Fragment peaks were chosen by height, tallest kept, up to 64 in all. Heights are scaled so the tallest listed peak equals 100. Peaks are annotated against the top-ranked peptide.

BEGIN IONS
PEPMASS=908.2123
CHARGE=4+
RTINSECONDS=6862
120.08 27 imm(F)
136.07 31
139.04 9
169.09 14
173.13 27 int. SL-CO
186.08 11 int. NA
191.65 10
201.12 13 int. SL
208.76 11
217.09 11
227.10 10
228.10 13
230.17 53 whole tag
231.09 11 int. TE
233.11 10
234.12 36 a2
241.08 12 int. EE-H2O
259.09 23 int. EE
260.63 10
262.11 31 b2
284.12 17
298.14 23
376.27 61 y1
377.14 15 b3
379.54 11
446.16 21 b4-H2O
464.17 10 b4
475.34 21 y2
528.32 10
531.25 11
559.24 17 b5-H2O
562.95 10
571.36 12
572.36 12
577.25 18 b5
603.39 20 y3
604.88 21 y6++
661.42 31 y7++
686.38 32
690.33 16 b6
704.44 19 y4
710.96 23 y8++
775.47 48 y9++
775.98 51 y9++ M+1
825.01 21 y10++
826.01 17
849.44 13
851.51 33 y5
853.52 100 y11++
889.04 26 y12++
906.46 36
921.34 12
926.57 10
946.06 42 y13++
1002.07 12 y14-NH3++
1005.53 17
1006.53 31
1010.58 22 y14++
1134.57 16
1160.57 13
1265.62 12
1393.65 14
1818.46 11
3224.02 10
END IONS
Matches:
1) NFDSLISSNC[Carbamidomethyl]TEELENAGVEVLK[TMT6plex]FTQVK[TMT6plex], 99%
Chemical formula: C153[13C]8H259N37[15N]2O53S
Precursor error: -13.7 ppm
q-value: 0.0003
Protein match: Glutathione reductase, mitochondrial (Gsr, P47791)
Position in protein: 247-274
Taxon: Mus musculus
Precursor neutral mass: 3628.820 Da

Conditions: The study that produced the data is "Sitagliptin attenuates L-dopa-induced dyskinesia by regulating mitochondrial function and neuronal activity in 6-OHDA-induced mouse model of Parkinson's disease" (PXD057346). Taxonomy: Mus musculus. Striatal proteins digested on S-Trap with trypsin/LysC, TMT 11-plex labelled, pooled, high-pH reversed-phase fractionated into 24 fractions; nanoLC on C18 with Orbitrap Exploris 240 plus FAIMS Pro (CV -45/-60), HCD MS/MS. Sample details: run type: fraction series; material: striatum; mixed conditions: vehicle + L-dopa and sitagliptin + L-dopa; fraction: fraction 01. Enzyme: trypsin. The instrument in this experiment was Orbitrap Exploris 240; ions were fragmented by HCD.